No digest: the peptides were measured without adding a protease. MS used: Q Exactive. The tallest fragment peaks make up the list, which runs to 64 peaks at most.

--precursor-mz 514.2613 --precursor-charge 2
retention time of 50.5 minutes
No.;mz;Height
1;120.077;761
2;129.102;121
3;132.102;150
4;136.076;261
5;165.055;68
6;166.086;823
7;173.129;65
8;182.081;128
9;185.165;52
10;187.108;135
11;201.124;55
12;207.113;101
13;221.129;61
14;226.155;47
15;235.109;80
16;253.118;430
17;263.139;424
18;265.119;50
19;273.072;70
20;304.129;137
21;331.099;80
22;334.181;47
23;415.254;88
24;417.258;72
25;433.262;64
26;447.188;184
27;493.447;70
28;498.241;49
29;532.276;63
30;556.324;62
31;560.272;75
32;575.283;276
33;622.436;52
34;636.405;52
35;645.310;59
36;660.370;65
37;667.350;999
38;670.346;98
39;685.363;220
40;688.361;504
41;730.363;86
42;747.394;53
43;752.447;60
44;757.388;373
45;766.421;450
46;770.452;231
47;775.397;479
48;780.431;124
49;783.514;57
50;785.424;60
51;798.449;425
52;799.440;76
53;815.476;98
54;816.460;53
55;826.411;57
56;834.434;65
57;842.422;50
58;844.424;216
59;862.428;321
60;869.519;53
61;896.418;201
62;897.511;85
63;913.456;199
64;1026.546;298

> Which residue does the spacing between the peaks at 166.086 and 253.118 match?
Difference 87.032, in line with serine (S) (residue mass 87.032).

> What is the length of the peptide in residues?
Residue count: 9.

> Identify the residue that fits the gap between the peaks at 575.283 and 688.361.
The difference is 113.078, which corresponds to leucine or isoleucine (L/I), residue mass 113.084.

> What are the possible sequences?
KPFSDLSSF (prob. 99%)

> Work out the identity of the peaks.
y1 166.086, b6 688.361, b7 775.397, y2 253.118, b7-H2O 757.388, b8 862.428, b5 575.283, b8-H2O 844.424, internal PFSD 447.188, y2-H2O 235.109, internal PFSDL 560.272, a6 660.370, a8 834.434, b2 226.155